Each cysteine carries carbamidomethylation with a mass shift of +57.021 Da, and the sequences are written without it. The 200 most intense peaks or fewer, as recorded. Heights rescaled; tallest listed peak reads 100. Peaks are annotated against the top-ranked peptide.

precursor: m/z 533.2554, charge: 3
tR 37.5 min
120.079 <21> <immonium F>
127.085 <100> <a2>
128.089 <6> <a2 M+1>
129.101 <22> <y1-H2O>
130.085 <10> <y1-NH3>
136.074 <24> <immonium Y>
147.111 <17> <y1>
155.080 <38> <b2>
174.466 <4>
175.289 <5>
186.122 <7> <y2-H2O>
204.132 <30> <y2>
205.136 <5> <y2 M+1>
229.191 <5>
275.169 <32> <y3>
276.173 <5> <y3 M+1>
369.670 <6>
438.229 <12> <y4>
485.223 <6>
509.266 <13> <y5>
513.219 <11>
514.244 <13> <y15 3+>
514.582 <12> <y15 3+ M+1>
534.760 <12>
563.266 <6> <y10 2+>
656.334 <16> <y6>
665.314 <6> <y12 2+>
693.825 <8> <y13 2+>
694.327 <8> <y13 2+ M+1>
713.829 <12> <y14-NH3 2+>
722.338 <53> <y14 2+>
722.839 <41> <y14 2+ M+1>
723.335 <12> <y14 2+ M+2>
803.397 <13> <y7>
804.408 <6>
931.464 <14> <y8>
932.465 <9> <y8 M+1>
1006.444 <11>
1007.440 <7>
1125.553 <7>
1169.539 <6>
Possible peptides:
1. GPGGGFGHQFFAYAGK	99%
PTMs: none
Chemical formula: C76H100N20O19
Theoretical neutral mass: 1596.7474 Da
Backbone bonds with an ion: 13 of 15
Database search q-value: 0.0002
Observed mass: 1596.744 Da

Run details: Proteins were subjected to digestion with trypsin. Instrument = Orbitrap Exploris 480; fragmentation = HCD.